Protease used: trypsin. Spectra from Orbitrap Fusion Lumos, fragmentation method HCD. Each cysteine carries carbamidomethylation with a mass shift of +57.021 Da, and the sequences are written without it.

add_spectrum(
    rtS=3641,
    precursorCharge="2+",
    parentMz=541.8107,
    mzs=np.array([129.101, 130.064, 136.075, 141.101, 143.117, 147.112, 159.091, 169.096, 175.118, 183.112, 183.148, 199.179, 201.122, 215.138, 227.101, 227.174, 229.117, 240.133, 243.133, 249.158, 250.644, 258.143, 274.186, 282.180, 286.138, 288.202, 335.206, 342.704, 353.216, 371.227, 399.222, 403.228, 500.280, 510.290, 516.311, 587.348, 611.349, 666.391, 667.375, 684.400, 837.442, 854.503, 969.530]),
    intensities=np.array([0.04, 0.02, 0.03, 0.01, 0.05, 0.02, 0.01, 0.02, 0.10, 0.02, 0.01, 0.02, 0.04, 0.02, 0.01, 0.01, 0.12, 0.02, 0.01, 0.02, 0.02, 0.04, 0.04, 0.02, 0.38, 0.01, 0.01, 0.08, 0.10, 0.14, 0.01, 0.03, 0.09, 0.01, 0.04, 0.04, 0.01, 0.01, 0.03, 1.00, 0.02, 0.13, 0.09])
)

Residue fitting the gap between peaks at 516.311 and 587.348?
The match is alanine (A): gap 71.037, residue mass 71.037.

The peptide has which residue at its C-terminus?
Arginine, i.e. R.

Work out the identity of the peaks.
y1 = 175.118; y3 = 403.228; y4 = 516.311; y5 = 587.348; y6 = 684.400; y6 2+ = 342.704; y8 = 854.503; y9 = 969.530; b2 = 229.117; b3 = 286.138; b4 = 399.222; y6-H2O = 666.391; y6-NH3 = 667.375; a2 = 201.122; a3 = 258.143; a4 = 371.227; int(PA-CO) = 141.101; int(PA) = 169.096; int(LL-CO) = 199.179; int(LL) = 227.174; int(IPA) = 282.180; int(PALLD) = 510.290

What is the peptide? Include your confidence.
IDGIPALLDR
Estimated probability: 0.99

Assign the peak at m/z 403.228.
It is y3 at m/z 403.228: the last 3 residues (LDR), charge 1+.

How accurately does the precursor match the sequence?
The mass error is -5.8 ppm, as the calculated m/z is 541.8139.

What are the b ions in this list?
b2, b3 and b4.